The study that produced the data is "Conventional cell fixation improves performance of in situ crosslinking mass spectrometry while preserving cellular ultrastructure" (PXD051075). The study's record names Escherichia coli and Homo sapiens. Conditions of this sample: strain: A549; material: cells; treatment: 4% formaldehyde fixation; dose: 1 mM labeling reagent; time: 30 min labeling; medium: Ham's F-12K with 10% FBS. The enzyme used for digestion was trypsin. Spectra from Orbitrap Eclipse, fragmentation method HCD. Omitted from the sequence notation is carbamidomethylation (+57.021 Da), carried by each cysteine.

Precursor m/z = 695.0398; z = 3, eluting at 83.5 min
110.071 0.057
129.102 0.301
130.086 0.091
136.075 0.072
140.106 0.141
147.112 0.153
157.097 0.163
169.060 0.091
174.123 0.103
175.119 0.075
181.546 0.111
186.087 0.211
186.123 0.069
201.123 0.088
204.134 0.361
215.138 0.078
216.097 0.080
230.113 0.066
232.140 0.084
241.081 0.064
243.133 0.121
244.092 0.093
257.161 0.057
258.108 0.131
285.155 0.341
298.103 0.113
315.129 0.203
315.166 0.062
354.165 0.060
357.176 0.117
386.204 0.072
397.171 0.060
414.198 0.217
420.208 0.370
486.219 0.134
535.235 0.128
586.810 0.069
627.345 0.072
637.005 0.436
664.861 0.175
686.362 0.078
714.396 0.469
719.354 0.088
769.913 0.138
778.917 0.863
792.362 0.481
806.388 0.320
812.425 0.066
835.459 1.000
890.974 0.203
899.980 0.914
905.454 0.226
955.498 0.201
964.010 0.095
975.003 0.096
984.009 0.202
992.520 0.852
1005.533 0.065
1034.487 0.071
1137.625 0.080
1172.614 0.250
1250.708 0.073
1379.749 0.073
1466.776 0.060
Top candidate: VGQEIEVRPGIVSK[Propionyl]DSEGK [probable]
Elemental formula: C89H151N25O32; Matched intensity: 75%; Backbone bonds with an ion: 15 of 18; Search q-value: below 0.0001; Protein: Eukaryotic translation initiation factor 2 subunit 3 (EIF2S3, P41091); Position in protein: 290-308; Species: Homo sapiens
Ion assignments:
129.102  a2
130.086  y1-NH3
147.112  y1
157.097  b2
186.087  int(GQ)
186.123  y2-H2O
204.134  y2
215.138  int(EI-CO)
230.113  int(QE-CO)
243.133  int(EI)
257.161  a3
258.108  int(QE)
285.155  b3
315.129  int(GQE)
315.166  y3-H2O
386.204  a4
397.171  b4-NH3
414.198  b4
420.208  y4
535.235  y5
586.810  y11++
664.861  y12++
714.396  y13++
719.354  y6
769.913  y14-H2O++
778.917  y14++
806.388  y7
835.459  y15++
890.974  y16-H2O++
899.980  y16++
905.454  y8
955.498  y17-NH3++
964.010  y17++
984.009  y18-NH3++
992.520  y18++
1172.614  y11